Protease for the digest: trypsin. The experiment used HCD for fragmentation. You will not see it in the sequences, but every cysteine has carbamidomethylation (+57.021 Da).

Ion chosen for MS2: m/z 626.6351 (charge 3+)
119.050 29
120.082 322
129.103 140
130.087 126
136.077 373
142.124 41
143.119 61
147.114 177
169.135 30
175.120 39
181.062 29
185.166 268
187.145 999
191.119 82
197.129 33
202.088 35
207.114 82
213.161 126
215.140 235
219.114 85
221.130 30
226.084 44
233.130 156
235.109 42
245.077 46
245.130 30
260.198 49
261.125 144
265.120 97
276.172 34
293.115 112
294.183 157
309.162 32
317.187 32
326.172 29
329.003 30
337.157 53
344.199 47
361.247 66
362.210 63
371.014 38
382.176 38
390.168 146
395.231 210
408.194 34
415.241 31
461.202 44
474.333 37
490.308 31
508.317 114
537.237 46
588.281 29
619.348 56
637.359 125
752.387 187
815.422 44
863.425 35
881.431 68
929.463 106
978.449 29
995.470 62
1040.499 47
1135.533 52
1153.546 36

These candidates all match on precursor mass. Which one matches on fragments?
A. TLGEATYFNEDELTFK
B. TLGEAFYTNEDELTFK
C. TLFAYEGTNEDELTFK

C, which is TLFAYEGTNEDELTFK. Matched b and y ion counts: 9 for A, 9 for B and 11 for C.

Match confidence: 99%
Peak assignments: 187.145: a2, 136.077: immonium Y, 120.082: immonium F, 215.140: b2, 395.231: y3, 752.387: y6, 147.114: y1, 294.183: y2, 129.103: y1-H2O, 130.087: y1-NH3, 637.359: y5, 508.317: y4, 293.115: int(YE), 265.120: int(YE-CO), 219.114: int(FA), 191.119: int(FA-CO), 207.114: int(AY-CO), 881.431: y7, 362.210: b3, 995.470: y8, 619.348: y5-H2O, 1135.533: y10-H2O, 344.199: b3-H2O, 245.077: int(ED), 235.109: int(AY), 382.176: int(FAY), 1153.546: y10, 863.425: y7-H2O, 276.172: y2-H2O, 197.129: b2-H2O, 415.241: b4-H2O, 490.308: y4-H2O, 978.449: y8-NH3